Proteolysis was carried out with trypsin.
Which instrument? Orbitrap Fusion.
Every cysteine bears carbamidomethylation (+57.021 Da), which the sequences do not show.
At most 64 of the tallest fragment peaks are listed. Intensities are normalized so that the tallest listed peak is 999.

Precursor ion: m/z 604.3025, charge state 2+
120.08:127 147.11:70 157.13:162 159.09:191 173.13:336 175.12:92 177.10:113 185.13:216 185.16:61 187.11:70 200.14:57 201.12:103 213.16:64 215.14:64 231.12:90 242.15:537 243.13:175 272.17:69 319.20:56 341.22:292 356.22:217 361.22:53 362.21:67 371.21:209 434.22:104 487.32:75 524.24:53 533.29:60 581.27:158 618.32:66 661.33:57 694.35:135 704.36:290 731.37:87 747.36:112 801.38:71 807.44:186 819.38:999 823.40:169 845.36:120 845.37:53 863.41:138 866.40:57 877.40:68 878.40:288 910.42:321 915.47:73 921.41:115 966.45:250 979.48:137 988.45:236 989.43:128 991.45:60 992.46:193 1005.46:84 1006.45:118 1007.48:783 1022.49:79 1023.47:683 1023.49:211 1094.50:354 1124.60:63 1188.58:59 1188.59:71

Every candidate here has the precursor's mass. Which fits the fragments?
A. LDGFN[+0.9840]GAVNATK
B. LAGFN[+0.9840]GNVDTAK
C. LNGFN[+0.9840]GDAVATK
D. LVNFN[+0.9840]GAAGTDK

Best fit: B
A count of matched b and y ions gives 4 for A, 11 for B, 3 for C and 3 for D.

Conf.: confident, 99%
Fragment annotation: 120.08 = F immonium; 147.11 = y1; 157.13 = a2; 185.13 = b2; 200.14 = y2-H2O; 201.12 = y2-NH3; 242.15 = b3; 319.20 = y3; 371.21 = b4-H2O; 434.22 = y4; 533.29 = y5; 704.36 = y7; 801.38 = y8-H2O; 819.38 = y8; 966.45 = y9; 1005.46 = y10-H2O; 1006.45 = y10-NH3; 1023.47 = y10; 1094.50 = y11